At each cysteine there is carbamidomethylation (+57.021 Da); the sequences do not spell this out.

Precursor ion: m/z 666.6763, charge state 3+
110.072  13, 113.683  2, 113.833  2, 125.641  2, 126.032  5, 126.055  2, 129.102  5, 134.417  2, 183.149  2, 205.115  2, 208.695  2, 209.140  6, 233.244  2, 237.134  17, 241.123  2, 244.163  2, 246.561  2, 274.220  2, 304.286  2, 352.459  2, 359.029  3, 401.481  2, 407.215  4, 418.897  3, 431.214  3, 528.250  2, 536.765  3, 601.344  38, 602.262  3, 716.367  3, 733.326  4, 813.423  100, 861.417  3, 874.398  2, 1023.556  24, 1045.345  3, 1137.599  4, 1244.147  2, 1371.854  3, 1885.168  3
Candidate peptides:
1. HVHTEEKNPLPDAQNIR: 99%
Modified residues: none; Formula: C85H136N28O28; Bonds covered: 8 of 16; Organism: Exaiptasia diaphana; Precursor neutral mass: 1997.007 Da; Order not shown by the fragments: H1-V2, H3-E6, A13-R17
Fragment annotation:
601.344,y5
716.367,y6
813.423,y7
407.215,y7++
1023.556,y9
1137.599,y10
237.134,b2
733.326,b6
861.417,b7
431.214,b7++
536.765,b9++
528.250,b9-NH3++
209.140,a2
110.072,immonium H

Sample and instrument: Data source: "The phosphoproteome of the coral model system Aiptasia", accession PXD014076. The sample is from Exaiptasia diaphana. Sample conditions: material: whole anemones; extract: TiO2 phosphopeptide enrichment after high pH fractionation. Protease for the digest: trypsin. Note that fragments of known charge are reported as if singly charged.